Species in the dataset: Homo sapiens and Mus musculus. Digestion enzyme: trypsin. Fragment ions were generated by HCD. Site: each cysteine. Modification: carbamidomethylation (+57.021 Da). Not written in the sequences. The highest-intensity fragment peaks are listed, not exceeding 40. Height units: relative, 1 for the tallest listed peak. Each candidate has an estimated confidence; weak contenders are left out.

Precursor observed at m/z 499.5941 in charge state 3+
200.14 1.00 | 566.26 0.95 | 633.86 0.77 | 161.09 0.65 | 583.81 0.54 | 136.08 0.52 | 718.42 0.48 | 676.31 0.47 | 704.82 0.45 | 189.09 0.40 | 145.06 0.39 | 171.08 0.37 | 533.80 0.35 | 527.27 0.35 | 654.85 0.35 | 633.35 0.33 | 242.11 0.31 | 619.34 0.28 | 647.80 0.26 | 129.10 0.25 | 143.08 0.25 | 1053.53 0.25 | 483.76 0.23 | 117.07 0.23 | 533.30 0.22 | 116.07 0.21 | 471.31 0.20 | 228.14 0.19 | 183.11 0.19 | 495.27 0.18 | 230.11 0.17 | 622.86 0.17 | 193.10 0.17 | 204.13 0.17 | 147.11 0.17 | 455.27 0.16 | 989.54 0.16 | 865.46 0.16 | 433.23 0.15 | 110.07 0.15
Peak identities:
- y1 +K, 147.11
- y7, 718.42
- y8 +M(ox), 865.46
- y8++, 433.23
- y9++ +T, 483.76
- y10 +S, 1053.53
- y10++, 527.27
- y11++ +L, 583.81
- y12++ +A, 619.34
- y13++ +A, 654.85
- b2 +TS, 189.09
- y1-H2O, 129.10
- y10-CH4SO, 989.54
- y10-CH4SO++, 495.27
- b2-H2O, 171.08
- b3-H2O, 242.11
- a2, 161.09
- SAA internal, 230.11
Ranking: {"TSAALSTM(ox)GSAISRK": "very high, 99%"}
Molecular formula: C60H109N19O23S
Calculated monoisotopic mass: 1495.7664 Da
Species: Mus musculus
Order taken from the database: T1-S2, G9-R14